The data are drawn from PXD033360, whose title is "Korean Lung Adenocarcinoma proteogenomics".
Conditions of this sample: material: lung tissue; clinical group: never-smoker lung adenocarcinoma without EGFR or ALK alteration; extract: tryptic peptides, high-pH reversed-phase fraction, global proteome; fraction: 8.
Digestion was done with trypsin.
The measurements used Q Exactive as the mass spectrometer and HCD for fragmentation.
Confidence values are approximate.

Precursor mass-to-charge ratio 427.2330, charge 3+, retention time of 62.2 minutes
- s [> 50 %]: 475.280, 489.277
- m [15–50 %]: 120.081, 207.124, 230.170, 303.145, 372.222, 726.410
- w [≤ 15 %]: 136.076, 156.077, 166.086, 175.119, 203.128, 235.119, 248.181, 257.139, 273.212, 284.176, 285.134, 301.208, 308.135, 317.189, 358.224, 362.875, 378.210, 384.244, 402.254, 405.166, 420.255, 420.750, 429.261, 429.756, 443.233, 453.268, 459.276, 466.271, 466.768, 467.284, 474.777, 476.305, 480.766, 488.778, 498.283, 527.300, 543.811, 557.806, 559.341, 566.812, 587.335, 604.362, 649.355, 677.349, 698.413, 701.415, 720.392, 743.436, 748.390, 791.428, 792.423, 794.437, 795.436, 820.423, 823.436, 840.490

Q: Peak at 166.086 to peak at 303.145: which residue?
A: The interval measures 137.059 and matches histidine (H), residue mass 137.059.

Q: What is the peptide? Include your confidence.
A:
1. [TMT6plex]-ATGQRPHHF (confidence 0.99)

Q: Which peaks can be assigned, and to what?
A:
m/z 166.086: y1
m/z 303.145: y2
m/z 301.208: b1
m/z 402.254: b2
m/z 459.276: b3
m/z 587.335: b4
m/z 743.436: b5
m/z 372.222: b5^2+
m/z 840.490: b6
m/z 420.750: b6^2+
m/z 489.277: b7^2+
m/z 557.806: b8^2+
m/z 285.134: y2-H2O
m/z 384.244: b2-H2O
m/z 726.410: b5-NH3
m/z 480.766: b7-NH3^2+
m/z 273.212: a1
m/z 559.341: a4
m/z 207.124: int(PH-CO)
m/z 235.119: int(PH)
m/z 443.233: int(TGQR)
m/z 120.081: immonium F
m/z 230.170: tag ion

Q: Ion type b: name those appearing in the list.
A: b1, b2, b3, b4, b5, b6, b7 and b8.